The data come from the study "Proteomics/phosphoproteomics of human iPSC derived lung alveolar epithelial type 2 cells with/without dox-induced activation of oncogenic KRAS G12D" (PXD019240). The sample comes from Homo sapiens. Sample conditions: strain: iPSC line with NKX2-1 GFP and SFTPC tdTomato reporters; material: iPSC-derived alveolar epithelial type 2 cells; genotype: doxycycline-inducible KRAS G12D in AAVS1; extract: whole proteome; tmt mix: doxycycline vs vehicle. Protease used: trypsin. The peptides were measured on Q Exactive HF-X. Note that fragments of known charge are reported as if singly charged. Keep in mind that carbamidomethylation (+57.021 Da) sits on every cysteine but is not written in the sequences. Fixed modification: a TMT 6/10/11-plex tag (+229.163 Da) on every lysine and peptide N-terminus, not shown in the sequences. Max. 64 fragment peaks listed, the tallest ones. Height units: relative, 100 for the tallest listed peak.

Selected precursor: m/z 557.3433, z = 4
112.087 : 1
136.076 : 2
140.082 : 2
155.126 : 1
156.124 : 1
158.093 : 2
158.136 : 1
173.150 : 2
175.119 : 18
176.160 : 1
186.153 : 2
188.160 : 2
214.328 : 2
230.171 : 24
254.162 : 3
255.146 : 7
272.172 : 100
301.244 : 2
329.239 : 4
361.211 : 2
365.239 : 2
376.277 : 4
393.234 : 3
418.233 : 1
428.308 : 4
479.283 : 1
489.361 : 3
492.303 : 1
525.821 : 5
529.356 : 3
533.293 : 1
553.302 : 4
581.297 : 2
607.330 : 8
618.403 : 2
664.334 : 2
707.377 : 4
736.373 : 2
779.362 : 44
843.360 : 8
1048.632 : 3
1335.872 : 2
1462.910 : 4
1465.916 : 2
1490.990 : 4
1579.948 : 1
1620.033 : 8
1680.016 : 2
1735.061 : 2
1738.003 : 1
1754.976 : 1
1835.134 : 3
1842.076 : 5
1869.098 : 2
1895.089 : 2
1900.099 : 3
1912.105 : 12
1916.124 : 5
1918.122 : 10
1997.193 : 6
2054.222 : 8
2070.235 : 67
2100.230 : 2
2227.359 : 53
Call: YVDEASKKEIK
ID confidence: 0.90
Competing matches: none found
Monoisotopic mass: 2225.3443 Da
Mass error: -0.1 ppm
Share of listed intensity explained: 13%
Backbone bonds with an ion: 7 of 10
Precursor neutral mass: 2225.344 Da
Residues whose order the peaks leave open: A5-K8
Ions assigned: 136.076 is immonium Y, 230.171 is whole tag, 365.239 is a1, 376.277 is y1, 393.234 is b1, 489.361 is y2, 492.303 is b2, 607.330 is b3, 618.403 is y3, 736.373 is b4, 1490.990 is y7, 1620.033 is y8, 1735.061 is y9, 1738.003 is b9